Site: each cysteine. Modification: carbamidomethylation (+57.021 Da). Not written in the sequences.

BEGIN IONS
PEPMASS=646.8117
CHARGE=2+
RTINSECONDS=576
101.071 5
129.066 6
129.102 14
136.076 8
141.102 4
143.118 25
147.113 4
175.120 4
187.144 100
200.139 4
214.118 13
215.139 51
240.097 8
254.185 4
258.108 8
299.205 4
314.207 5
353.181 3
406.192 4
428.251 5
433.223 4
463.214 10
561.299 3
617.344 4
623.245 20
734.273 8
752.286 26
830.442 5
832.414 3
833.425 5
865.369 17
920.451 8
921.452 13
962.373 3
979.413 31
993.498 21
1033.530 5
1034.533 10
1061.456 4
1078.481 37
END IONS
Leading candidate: TIVNIECGGSDK, probability 0.99
Monoisotopic mass: 1291.6078 Da
Precursor mass error: +0.8 ppm
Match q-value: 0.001
Protein's organism: Dictyostelium discoideum
Ions assigned: 147.11 -> y1+, 406.19 -> y4+, 463.21 -> y5+, 623.25 -> y6+, 752.29 -> y7+, 865.37 -> y8+, 979.41 -> y9+, 1078.48 -> y10+, 215.14 -> b2+, 314.21 -> b3+, 428.25 -> b4+, 129.10 -> y1-H2O+, 734.27 -> y7-H2O+, 1061.46 -> y10-NH3+, 187.14 -> a2+, 214.12 -> internal-VN

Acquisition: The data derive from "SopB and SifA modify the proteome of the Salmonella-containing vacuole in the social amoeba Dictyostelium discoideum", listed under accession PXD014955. The study covers Dictyostelium discoideum and Salmonella enterica subsp. enterica serovar Typhimurium str. 14028S. Vacuole-enriched fractions run on NuPAGE 4-12% gel, each lane cut into 10 slices, reduced, alkylated, in-gel trypsin digestion, C18 desalting; nano-LC (EASY-nLC 1000, 15 cm C18, 30 min gradient) on Q Exactive Plus, DDA top-10 HCD. The sample: fraction: gel slice 7. The digestion used trypsin. The method of fragmentation was HCD.